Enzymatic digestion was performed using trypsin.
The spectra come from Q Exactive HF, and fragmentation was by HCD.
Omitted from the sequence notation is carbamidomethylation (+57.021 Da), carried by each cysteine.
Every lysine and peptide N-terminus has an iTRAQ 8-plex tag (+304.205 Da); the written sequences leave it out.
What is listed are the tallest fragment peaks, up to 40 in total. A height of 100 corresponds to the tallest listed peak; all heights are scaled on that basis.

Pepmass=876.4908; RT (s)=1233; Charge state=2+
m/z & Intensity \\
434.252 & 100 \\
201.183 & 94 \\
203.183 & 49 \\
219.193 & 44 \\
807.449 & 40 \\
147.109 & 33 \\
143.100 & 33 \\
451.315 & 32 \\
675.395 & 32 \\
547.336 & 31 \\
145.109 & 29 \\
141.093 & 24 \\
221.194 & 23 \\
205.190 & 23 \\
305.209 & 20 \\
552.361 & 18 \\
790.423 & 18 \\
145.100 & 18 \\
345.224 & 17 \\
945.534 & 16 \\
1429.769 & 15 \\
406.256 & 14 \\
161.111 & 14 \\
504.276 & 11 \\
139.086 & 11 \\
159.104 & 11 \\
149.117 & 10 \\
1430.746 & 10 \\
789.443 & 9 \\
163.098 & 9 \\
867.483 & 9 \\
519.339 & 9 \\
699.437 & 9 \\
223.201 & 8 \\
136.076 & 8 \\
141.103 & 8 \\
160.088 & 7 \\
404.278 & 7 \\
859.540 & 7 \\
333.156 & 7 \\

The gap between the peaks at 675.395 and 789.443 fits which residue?
Gap 114.048: asparagine (N), residue mass 114.043.

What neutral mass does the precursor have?
1750.967 Da, calculated as (m/z − 1.00728) × 2.

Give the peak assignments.
451.32 y(1) +K | 552.36 y(2) +T | 699.44 y(3) +F | 434.25 b(1) +E | 547.34 b(2) +L | 675.40 b(3) +Q | 789.44 b(4) +N | 945.53 y(5)-18 | 406.26 a(1) | 519.34 a(2) | 867.48 parent-18^2+ | 136.08 immonium Y | 305.21 intact tag

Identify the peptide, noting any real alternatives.
ELQNTYFTK
Match probability: 99%

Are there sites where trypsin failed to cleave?
Count: 0.

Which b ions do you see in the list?
b1, b2, b3 and b4.

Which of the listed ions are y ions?
y1, y2 and y3.

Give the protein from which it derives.
Phycobilisome 7.8 kDa linker polypeptide, allophycocyanin-associated, core (apcC, B0JRU6), residues 21 to 29.